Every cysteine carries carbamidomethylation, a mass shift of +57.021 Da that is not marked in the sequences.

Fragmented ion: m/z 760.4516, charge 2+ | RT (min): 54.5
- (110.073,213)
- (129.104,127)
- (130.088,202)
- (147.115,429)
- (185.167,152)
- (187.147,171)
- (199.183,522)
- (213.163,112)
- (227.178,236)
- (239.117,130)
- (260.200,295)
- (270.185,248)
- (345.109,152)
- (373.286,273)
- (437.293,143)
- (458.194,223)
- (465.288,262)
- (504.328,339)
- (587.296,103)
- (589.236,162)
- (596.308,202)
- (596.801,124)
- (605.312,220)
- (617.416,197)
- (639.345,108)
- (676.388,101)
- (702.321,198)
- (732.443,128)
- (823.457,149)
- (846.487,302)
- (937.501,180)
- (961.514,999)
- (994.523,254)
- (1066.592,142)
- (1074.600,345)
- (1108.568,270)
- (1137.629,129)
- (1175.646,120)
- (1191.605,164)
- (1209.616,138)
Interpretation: VLGLATGSTPISLYK [0.90]
Mods: none | Chemical formula: C70H118N16O21 | Species: Carnobacterium divergens | Measured neutral mass: 1518.889 Da | Order taken from the database: V1-L2, T6-Y14
Ions assigned:
- 147.115: y1 +K
- 1066.592: y10
- 1137.629: y11 +A
- 213.163: b2 +VL
- 270.185: b3 +G
- 129.104: y1-H2O
- 130.088: y1-NH3
- 185.167: a2

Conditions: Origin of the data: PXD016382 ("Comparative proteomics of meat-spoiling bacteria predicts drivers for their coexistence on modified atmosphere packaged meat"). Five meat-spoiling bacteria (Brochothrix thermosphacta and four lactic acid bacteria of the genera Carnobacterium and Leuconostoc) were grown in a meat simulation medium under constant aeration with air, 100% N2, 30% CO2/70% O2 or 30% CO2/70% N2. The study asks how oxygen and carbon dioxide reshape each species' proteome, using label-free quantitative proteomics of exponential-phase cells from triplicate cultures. Sample conditions: material: bacterial cells; medium: meat simulation medium; time: exponential growth phase. Protease for the digest: trypsin. How were the spectra acquired? On Q Exactive HF-X, using HCD.